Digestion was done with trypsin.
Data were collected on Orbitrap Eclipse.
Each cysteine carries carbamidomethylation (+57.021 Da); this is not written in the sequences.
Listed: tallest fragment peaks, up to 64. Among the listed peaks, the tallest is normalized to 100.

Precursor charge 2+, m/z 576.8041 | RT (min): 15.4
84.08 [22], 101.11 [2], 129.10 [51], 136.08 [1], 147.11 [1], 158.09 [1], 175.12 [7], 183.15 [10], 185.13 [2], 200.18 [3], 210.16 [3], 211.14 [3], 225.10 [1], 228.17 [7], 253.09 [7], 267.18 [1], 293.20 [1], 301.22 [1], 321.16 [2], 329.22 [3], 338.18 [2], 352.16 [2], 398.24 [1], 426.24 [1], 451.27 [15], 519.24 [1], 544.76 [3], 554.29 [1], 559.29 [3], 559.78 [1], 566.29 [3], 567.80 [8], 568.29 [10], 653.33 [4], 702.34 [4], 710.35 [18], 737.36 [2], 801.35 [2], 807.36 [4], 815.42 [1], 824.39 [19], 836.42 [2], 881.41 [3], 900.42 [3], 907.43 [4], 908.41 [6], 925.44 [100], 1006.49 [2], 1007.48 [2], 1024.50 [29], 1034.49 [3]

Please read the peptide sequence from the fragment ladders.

The 2+ precursor ion, m/z 576.8041, has neutral mass 1151.594 Da.

Here is the y series, read from the C-terminus and starting from water plus a proton (19.018):
y1 175.12: +156.10 = R
y2 338.18: +163.06 = Y
y3 451.27: +113.09 = L/I
y4 566.29: +115.02 = D
y5 653.33: +87.04 = S
y6 710.35: +57.02 = G
y7 824.39: +114.04 = N
y8 925.44: +101.05 = T
y9 1024.50: +99.06 = V
What is left from the last y ion to MH+: 128.10 = K

b ladder from the N-terminus, baseline proton = 1.007:
b2 228.17: +227.16 = maybe K + V; order not shown
b3 329.22: +101.05 = T
b? 702.34: +373.12 = a stretch that the mass alone does not identify
b? 815.42: +113.08 = L/I
From: last b ion; to: whole peptide (MH+ - H2O); difference: 319.17 = maybe R + Y; order not shown

The matching sequence is KVTNGSDLYR, which has a calculated mass of 1151.593 Da. Telling L from I takes more than these masses.

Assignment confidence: 0.99
Assigned peaks: 175.12 -> y1, 338.18 -> y2, 451.27 -> y3, 566.29 -> y4, 653.33 -> y5, 710.35 -> y6, 824.39 -> y7, 925.44 -> y8, 1024.50 -> y9, 228.17 -> b2, 329.22 -> b3, 702.34 -> b7, 815.42 -> b8, 158.09 -> y1-NH3, 321.16 -> y2-NH3, 807.36 -> y7-NH3, 907.43 -> y8-H2O, 908.41 -> y8-NH3, 1006.49 -> y9-H2O, 1007.48 -> y9-NH3, 210.16 -> b2-H2O, 211.14 -> b2-NH3, 426.24 -> b4-NH3, 101.11 -> a1, 200.18 -> a2, 301.22 -> a3, 567.80 -> precursor-H2O++, 568.29 -> precursor-NH3++, 84.08 -> K-NH3 immonium, 136.08 -> Y immonium